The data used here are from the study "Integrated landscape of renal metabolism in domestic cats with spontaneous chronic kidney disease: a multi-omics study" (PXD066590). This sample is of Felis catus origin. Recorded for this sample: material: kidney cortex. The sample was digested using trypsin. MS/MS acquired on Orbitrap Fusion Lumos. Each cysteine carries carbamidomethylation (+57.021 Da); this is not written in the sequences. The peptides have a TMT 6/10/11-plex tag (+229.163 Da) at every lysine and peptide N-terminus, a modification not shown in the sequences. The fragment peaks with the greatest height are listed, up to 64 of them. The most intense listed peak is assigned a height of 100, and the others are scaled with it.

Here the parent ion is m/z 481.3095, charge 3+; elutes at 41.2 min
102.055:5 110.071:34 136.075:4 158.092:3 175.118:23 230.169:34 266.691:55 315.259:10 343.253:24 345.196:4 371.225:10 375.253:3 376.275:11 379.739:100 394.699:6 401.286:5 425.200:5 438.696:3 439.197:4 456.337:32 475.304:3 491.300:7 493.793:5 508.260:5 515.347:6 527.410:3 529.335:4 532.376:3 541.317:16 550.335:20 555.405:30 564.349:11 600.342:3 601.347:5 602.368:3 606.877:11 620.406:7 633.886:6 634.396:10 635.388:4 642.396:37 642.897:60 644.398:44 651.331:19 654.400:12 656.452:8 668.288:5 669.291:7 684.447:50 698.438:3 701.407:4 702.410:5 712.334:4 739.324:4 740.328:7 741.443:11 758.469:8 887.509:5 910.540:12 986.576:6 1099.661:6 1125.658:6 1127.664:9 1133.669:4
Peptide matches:
  IIEVPERK, 65%
  IIVEPERK, 30%
Annotation, assuming the first: 379.74 [y4 2+], 266.69 [y2 2+], 684.45 [b4], 230.17 [intact tag], 456.34 [b2], 343.25 [b1], 550.34 [y7 2+], 910.54 [b6], 741.44 [y4-NH3], 376.28 [y1], 371.23 [y4-NH3 2+], 315.26 [a1], 656.45 [a4], 758.47 [y4], 515.35 [y2-NH3], 1099.66 [y7], 986.58 [y6], 102.06 [immonium E], 493.79 [y6 2+], 475.30 [precursor-H2O 3+], 532.38 [y2]